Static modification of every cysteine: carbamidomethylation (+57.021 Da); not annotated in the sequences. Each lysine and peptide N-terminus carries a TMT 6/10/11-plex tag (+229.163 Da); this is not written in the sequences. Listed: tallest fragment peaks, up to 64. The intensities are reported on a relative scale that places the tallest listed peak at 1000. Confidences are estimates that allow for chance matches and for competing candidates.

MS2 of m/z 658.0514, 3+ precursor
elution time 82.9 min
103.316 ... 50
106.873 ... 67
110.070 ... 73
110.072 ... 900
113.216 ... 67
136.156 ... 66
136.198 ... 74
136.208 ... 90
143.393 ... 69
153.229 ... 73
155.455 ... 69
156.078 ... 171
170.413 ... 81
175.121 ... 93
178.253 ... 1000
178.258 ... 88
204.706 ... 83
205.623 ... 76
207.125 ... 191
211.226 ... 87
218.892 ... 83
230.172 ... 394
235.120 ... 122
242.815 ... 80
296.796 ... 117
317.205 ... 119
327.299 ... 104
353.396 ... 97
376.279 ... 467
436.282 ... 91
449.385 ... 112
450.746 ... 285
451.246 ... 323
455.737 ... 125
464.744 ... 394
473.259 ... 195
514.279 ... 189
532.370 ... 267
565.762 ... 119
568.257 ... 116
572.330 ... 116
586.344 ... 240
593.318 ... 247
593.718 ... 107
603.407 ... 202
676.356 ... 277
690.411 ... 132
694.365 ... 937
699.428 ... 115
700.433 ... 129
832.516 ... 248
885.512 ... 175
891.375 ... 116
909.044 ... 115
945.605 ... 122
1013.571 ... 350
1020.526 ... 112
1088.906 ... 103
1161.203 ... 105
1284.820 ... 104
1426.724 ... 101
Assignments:
376.28 y1
532.37 y3
603.41 y4
832.52 y6
945.61 y7
317.21 b1
593.32 b3
694.37 b4
464.74 b6++
514.28 b7++
676.36 b4-H2O
455.74 b6-H2O++
436.28 a2
207.13 internal-PH-CO
235.12 internal-PH
110.07 Imm-H
230.17 tag ion
Rank 1: SFETPHVLTQAGVK (prob. 99%)
Monoisotopic mass: 1971.1195 Da | Precursor error: +6.5 ppm | Matched intensity: 46% | Cleavages seen: 9 of 13 | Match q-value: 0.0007 | Source protein: Amidohydrolase (Dhaf_1389, B8G2C7) | Organism: Desulfitobacterium hafniense | Residues whose order the peaks leave open: F2-E3, P5-H6, T9-Q10, G12-V13

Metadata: The biological material was derived from Desulfitobacterium hafniense DCB-2. Desulfitobacterium hafniense strain DCB-2 was grown in six conditions (pyruvate fermentation and five respiratory combinations of electron donors: pyruvate, lactate, H2; and acceptors: fumarate, the organohalide 3-chloro-4-hydroxyphenylacetate) to identify proteins linked to each energy metabolism. Triplicate cultures (18 samples) were split over two TMT10plex sets with a pooled bridge channel, each set fractionated into 12 OFF-Gel fractions. Sample details: strain: DCB-2; material: cells; extract: OFF-Gel peptide fraction; fraction: 10. enzyme=trypsin. Acquisition details: instrument Orbitrap Fusion Lumos, fragmentation HCD.